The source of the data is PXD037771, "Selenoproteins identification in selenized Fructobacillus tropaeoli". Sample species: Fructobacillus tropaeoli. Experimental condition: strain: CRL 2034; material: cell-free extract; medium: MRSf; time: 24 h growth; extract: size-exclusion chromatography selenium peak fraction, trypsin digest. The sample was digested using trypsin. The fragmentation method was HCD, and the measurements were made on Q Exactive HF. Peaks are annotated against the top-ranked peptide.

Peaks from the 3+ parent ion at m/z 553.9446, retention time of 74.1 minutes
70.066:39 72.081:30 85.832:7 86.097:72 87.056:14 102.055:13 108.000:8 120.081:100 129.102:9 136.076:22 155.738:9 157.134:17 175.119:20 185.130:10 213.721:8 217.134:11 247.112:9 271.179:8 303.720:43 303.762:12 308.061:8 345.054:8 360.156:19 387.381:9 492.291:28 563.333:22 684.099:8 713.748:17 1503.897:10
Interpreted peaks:
175.119  y1 +R
492.291  y4 +GFL
563.333  y5 +A
185.130  b2 +LA
271.179  y2-NH3
157.134  a2
360.156  internal PFD
70.066  P immonium
86.097  L/I immonium
87.056  N immonium
102.055  E immonium
120.081  F immonium
136.076  Y immonium
Ranked matches:
  LAPFDYNEFAGFLR (confidence 0.90)
Modifications: none
Formula: C80H110N18O21
Calculated monoisotopic mass: 1658.8093 Da
Share of listed intensity explained: 65%
Bond coverage: 4 of 13
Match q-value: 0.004
Order not fixed by the main ion series: L1-A2, P3-F9, G11-L13